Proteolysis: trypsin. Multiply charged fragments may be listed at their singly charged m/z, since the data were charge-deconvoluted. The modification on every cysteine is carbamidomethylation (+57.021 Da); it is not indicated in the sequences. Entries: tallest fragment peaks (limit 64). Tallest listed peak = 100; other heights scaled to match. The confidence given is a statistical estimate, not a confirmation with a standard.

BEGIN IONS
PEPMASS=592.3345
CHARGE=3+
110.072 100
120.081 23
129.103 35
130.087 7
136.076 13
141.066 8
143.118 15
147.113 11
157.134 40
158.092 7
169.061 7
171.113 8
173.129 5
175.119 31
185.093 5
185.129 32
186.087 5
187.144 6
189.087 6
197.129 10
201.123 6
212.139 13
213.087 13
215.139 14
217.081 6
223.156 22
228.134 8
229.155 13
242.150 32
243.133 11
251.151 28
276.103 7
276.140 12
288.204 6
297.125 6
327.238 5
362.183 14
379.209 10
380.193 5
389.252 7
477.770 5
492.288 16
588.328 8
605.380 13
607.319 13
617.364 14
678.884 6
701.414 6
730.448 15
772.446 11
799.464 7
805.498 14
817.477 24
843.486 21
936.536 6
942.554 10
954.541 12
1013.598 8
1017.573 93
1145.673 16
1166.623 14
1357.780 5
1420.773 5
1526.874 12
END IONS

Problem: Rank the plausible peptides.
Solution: LAGLGAM(+15.99)KPDTVLLGFR 99%

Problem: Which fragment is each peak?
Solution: 120.081 imm(F), 157.134 a2, 158.092 y1-NH3, 175.119 y1, 185.129 b2, 228.134 int GLG, 242.150 b3, 276.103 int GAM(+15.99), 362.183 y3-NH3, 379.209 y3, 492.288 y4, 605.380 y5, 805.498 y7, 1017.573 y9, 1145.673 y10, 1420.773 y13, 1526.874 y15-CH4SO

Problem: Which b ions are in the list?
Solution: b2 and b3.

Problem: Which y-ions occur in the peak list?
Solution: y1, y3, y4, y5, y7, y9, y10 and y13.

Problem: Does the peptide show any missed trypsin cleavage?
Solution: None were missed.

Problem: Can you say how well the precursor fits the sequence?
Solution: theoretical_mz=592.3343; error=+0.3 ppm.